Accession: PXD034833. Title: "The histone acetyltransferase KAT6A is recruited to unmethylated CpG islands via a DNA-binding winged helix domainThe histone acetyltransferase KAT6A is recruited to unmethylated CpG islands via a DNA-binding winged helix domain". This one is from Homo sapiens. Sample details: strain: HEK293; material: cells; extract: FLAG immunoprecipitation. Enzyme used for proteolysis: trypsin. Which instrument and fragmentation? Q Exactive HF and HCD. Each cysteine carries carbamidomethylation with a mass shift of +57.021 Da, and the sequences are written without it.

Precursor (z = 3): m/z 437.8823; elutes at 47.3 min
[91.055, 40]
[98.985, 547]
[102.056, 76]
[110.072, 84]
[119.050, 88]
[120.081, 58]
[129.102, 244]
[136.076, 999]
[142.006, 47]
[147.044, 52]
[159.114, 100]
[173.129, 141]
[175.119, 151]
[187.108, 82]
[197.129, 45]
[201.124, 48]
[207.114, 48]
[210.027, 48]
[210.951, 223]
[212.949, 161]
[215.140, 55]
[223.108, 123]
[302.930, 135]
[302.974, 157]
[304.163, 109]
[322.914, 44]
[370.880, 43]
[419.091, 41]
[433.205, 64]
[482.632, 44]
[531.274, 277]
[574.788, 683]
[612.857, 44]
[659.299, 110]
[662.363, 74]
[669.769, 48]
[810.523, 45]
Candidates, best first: {"YSFRVPEEER": "99%"}
Chemical formula: C58H86N16O19
Calculated monoisotopic mass: 1310.6255 Da
Precursor error: -0.3 ppm
Cleavages seen: 6 of 9
Protein match: Serine/threonine-protein kinase MRCK alpha (CDC42BPA, Q5VT25)
Location: 1544-1553
Protein's organism: Homo sapiens
Measured neutral mass: 1310.625 Da
Residues the ladder does not order: F3-V5, P6-E7
Fragment assignments: 102.056 is imm(E) | 120.081 is imm(F) | 136.076 is imm(Y) | 175.119 is y1 | 197.129 is internal VP | 223.108 is a2 | 304.163 is y2 | 433.205 is y3 | 531.274 is y8 2+ | 574.788 is y9 2+ | 659.299 is y5